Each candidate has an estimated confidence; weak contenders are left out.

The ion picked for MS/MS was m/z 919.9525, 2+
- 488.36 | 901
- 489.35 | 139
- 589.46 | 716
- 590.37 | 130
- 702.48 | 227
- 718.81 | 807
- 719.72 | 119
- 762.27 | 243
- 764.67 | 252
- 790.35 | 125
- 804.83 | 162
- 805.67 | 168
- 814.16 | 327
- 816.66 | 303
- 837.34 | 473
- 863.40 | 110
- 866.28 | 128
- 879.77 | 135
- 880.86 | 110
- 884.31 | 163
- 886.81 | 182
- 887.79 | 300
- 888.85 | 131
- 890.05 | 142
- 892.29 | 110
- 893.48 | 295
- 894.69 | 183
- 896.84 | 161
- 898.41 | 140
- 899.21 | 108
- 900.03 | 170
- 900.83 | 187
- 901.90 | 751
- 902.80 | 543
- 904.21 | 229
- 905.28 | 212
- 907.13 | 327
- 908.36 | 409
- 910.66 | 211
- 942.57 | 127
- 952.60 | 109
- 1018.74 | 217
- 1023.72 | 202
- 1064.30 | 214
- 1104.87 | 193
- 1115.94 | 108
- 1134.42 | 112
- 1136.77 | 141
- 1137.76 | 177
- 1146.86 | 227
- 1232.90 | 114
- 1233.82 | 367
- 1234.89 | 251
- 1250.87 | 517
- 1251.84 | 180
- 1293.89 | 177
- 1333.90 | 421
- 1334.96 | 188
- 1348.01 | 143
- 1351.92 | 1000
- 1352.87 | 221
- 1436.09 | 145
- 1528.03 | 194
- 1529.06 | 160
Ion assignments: 488.36 y4, 589.46 y5, 702.48 y6, 816.66 y8, 1018.74 y10, 1146.86 y11, 1293.89 y12, 1528.03 y14, 764.67 y14^2, 814.16 y15^2, 1023.72 b9, 1137.76 b11, 1250.87 b12, 1351.92 b13, 1232.90 b12-18, 1233.82 b12-17, 1333.90 b13-18, 489.35 y4 13C, 590.37 y5 13C, 1234.89 b12-17 13C, 1251.84 b12 13C, 1334.96 b13-18 13C, 1352.87 b13 13C, 1529.06 y14 13C
Interpretation: VIVSFM(+15.99)QSDGGLTPESR
Estimated confidence: almost certain
Other candidates: n/a
Molecular formula: C78H127N21O28S | Calculated mass: 1837.8880 Da | Error: +1.3 ppm | Measured neutral mass: 1837.890 Da | Order not fixed by the main ion series: V1-I2, S4-F5, S8-D9, P14-R17

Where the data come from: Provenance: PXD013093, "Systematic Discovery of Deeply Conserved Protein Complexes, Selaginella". The sample originates from Selaginella moellendorffii. The digestion used trypsin. Instrument used: Orbitrap Fusion Lumos. Fragment masses are of low resolution, good to about 0.5 m/z.